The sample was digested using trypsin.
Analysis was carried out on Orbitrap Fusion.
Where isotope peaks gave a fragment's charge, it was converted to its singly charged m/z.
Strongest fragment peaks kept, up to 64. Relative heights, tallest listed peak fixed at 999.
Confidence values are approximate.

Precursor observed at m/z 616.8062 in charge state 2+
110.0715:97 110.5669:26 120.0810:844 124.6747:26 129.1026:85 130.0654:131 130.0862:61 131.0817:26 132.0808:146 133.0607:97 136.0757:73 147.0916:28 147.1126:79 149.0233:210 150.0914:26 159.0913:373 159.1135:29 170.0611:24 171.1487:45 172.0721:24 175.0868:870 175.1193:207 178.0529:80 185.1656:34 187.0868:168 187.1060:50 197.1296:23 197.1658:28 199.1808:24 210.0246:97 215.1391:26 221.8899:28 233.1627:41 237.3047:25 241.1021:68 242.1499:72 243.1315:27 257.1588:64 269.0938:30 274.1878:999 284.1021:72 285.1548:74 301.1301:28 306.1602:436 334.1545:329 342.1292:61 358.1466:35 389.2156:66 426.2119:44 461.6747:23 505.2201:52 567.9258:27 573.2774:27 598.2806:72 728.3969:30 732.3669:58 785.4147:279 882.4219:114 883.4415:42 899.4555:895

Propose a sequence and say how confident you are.
1. FWNGLPEDVR [almost certain, 99%]

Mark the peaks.
120.0810 is Imm-F | 159.0913 is Imm-W | 172.0721 is int(NG) | 175.1193 is y1+ | 257.1588 is y2-NH3+ | 274.1878 is y2+ | 285.1548 is int(NGL) | 301.1301 is int(WN) | 306.1602 is a2+ | 334.1545 is b2+ | 342.1292 is int(PED) | 389.2156 is y3+ | 505.2201 is b4+ | 598.2806 is y5-NH3+ | 728.3969 is y6+ | 785.4147 is y7+ | 882.4219 is y8-NH3+ | 899.4555 is y8+

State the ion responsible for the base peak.
You are looking at y2+ at m/z 274.1878, which corresponds to the last 2 residues (VR), charge 1+.

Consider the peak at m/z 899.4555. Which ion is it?
The ion at m/z 899.4555 is y8+, corresponding to the last 8 residues (NGLPEDVR), charge 1+.

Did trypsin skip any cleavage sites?
None were missed.

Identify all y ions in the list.
y1, y2, y3, y6, y7 and y8.